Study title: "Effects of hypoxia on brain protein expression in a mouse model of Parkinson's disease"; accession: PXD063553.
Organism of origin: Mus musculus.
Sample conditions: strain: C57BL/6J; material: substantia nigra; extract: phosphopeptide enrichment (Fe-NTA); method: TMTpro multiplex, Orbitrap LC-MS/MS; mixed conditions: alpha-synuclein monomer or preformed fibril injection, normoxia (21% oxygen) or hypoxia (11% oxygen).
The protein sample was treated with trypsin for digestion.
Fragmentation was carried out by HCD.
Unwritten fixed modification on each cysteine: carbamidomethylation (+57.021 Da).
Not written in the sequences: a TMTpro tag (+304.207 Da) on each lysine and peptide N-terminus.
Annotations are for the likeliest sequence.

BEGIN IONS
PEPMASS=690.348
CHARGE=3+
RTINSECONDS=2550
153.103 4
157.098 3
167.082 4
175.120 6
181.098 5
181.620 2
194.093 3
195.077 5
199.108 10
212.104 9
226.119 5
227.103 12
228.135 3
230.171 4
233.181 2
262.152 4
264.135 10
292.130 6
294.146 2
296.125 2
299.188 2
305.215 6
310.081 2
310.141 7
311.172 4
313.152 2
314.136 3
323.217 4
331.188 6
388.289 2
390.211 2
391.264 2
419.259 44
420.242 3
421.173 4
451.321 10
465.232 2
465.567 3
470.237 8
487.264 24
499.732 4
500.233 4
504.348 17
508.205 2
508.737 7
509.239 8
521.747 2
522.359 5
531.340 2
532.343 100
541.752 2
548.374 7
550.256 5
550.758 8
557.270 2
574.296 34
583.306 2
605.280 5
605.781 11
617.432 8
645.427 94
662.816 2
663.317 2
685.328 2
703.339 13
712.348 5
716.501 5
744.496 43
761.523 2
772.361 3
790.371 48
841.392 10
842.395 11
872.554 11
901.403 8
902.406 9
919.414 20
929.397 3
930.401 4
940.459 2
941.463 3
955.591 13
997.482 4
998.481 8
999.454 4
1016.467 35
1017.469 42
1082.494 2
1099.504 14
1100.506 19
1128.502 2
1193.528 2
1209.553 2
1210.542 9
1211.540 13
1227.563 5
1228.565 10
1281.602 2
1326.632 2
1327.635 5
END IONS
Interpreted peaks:
532.343  b_2
645.427  b_3
790.371  y_7
419.259  b_1
744.496  b_4
1017.469  y_9 M+1
1016.467  y_9
574.296  y_5
487.264  y_4
919.414  y_8
504.348  a_2
1099.504  y_10-H3PO4
703.339  y_6
955.591  b_6-H3PO4
227.103  int. PE
872.554  b_5
199.108  int. PE-CO
902.406  y_8-H2O M+1
509.239  y_9++ M+1
901.403  y_8-H2O
470.237  y_4-NH3
617.432  a_3
508.737  y_9++
175.120  y_1
305.215  intact tag
716.501  a_4
226.119  int. PQ
550.256  y_10-H3PO4++
1227.563  y_11-H3PO4
262.152  y_2
500.233  y_9-H2O++ M+1
499.732  y_9-H2O++
314.136  int. PES
772.361  y_7-H2O
228.135  int. VQ
313.152  int. SPQ
310.081  int. QT(+79.97)
685.328  y_6-H2O
391.264  a_1
296.125  int. PES-H2O
557.270  y_5-NH3
390.211  y_3
1326.632  y_12-H3PO4
Proposed sequence: NILVQT(+79.97)PESESPQSR
P(correct): 0.99
Molecular formula: C78[13C]7H143N22[15N]2O33P
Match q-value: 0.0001
Species: Mus musculus
Precursor neutral mass: 2068.022 Da